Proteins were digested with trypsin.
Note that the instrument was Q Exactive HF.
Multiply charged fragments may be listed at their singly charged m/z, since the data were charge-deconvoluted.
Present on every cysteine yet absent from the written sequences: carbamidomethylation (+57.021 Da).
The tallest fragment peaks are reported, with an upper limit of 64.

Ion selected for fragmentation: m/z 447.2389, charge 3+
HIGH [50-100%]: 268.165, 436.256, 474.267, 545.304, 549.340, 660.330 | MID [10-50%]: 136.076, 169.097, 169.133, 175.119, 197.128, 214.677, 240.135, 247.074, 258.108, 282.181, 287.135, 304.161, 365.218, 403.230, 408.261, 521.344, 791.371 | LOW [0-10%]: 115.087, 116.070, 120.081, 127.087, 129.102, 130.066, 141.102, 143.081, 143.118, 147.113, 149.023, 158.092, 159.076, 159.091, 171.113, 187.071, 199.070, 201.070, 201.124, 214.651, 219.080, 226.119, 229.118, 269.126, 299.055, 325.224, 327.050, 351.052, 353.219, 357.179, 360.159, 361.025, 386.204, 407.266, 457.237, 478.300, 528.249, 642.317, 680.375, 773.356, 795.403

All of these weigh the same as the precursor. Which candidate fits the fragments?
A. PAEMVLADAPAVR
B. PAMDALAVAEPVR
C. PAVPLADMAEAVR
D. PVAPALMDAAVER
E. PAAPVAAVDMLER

(D)

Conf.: 99%
Annotated peaks:
| m/z | ion |
|---|---|
| 175.119 | y(1) |
| 304.161 | y(2) |
| 403.230 | y(3) |
| 474.267 | y(4) |
| 545.304 | y(5) |
| 660.330 | y(6) |
| 791.371 | y(7) |
| 197.128 | b(2) |
| 268.165 | b(3) |
| 365.218 | b(4) |
| 436.256 | b(5) |
| 549.340 | b(6) |
| 680.375 | b(7) |
| 795.403 | b(8) |
| 158.092 | y(1)-NH3 |
| 287.135 | y(2)-NH3 |
| 386.204 | y(3)-NH3 |
| 457.237 | y(4)-NH3 |
| 642.317 | y(6)-H2O |
| 773.356 | y(7)-H2O |
| 169.133 | a(2) |
| 408.261 | a(5) |
| 521.344 | a(6) |
| 115.087 | int(AA-CO) |
| 141.102 | int(AP-CO) |
| 143.081 | int(AA) |
| 143.118 | int(VA-CO) |
| 159.076 | int(DA-CO) |
| 169.097 | int(AP) |
| 171.113 | int(VA) |
| 187.071 | int(DA) |
| 201.124 | int(VE-CO) |
| 219.080 | int(MD-CO) |
| 229.118 | int(VE) |
| 240.135 | int(APA) |
| 247.074 | int(MD) |
| 258.108 | int(DAA) |
| 282.181 | int(PAL) |
| 353.219 | int(APAL) |
| 357.179 | int(DAAV) |
| 360.159 | int(LMD) |
| 528.249 | int(PALMD) |